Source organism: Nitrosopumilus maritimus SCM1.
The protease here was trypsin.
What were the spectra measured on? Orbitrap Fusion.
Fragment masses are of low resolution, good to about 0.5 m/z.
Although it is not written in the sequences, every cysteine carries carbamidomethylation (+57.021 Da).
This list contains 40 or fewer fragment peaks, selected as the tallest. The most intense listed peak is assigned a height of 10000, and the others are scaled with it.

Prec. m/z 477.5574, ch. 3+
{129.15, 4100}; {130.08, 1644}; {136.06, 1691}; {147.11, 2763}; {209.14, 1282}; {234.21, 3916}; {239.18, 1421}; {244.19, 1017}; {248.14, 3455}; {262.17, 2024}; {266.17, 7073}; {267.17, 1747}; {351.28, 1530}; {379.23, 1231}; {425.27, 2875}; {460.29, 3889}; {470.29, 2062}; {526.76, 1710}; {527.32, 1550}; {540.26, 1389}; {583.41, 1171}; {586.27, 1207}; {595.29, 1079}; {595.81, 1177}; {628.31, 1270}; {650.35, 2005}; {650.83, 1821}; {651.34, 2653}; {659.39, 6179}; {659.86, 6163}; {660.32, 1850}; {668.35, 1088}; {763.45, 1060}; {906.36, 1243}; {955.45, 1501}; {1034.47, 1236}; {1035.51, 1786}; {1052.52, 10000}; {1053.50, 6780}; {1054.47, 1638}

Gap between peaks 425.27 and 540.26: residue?
The spacing comes out at 114.99. That corresponds to aspartate (D), residue mass 115.03.

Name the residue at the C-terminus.
Lysine (K).

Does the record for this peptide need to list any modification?
No modifications to list.

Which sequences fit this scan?
LGAHPGTEQDYDK
Confidence: 0.99

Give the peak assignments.
129.15 y1-H2O, 136.06 imm. Y, 147.11 y1, 244.19 y2-H2O, 262.17 y2, 351.28 a4, 379.23 b4, 425.27 y3, 526.76 y9 2+, 540.26 y4, 586.27 y10-H2O 2+, 595.29 y10 2+, 650.35 y5-H2O or y12-H2O 2+, 651.34 y5-NH3, 659.39 y12 2+, 668.35 y5, 763.45 b8, 955.45 y8, 1035.51 y9-NH3, 1052.52 y9, 1053.50 y9 isotope

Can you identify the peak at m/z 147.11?
The peak at m/z 147.11 is the ion y1, which here means the last residue (K), charge 1+.

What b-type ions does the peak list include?
b4 and b8.